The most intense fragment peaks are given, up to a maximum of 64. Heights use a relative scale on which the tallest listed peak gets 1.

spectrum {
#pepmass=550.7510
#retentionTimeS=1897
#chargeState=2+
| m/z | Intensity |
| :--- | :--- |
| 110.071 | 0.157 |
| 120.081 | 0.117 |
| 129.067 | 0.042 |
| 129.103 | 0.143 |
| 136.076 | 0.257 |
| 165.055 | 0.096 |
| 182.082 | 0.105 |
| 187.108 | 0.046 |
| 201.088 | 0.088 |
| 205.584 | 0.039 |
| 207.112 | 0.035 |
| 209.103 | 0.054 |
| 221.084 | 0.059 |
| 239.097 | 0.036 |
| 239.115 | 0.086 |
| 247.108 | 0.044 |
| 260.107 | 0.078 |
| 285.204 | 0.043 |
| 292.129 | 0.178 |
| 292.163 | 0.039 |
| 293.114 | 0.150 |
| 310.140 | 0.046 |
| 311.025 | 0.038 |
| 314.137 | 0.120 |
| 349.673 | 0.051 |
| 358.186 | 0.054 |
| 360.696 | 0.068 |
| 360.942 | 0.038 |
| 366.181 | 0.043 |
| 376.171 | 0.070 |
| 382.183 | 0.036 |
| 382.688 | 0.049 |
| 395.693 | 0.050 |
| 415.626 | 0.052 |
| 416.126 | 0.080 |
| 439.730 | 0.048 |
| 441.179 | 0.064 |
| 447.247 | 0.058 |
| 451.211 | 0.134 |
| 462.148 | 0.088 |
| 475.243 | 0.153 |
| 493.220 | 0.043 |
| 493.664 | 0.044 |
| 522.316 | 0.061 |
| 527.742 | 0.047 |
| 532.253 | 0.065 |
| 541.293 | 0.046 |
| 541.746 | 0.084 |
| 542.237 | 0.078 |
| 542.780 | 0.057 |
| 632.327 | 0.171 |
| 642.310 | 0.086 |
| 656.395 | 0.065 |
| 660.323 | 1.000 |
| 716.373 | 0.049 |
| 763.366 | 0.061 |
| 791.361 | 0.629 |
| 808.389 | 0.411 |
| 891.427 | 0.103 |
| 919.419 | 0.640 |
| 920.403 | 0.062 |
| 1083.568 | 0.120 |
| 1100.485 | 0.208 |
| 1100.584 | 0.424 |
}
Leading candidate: HTHVGQMQY - 99%
Mods: none
Precursor error: +0.5 ppm
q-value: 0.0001
Protein's organism: Homo sapiens
Precursor neutral mass: 1099.487 Da
Stretches of unproven order: H1-T2
Peak identities:
182.08,y1
310.14,y2
441.18,y3
239.12,b2
376.17,b3
475.24,b4
532.25,b5
660.32,b6
791.36,b7
919.42,b8
292.13,y2-H2O
293.11,y2-NH3
642.31,b6-H2O
451.21,b8-H2O++
447.25,a4
632.33,a6
763.37,a7
891.43,a8
541.75,precursor-H2O++
542.24,precursor-NH3++
260.11,QM internal
110.07,immonium H
136.08,immonium Y

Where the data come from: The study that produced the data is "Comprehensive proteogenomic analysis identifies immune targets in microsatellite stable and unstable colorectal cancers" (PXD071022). The biological material was derived from Homo sapiens. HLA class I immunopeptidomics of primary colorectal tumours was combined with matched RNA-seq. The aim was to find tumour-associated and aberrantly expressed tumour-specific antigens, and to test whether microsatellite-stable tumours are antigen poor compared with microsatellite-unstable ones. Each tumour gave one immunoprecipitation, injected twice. Experimental condition: material: primary tumor tissue (colon); clinical group: colorectal adenocarcinoma; extract: HLA class I peptides (W6/32 immunoprecipitation). Undigested sample; no protease applied. Acquisition instrument: Orbitrap Ascend.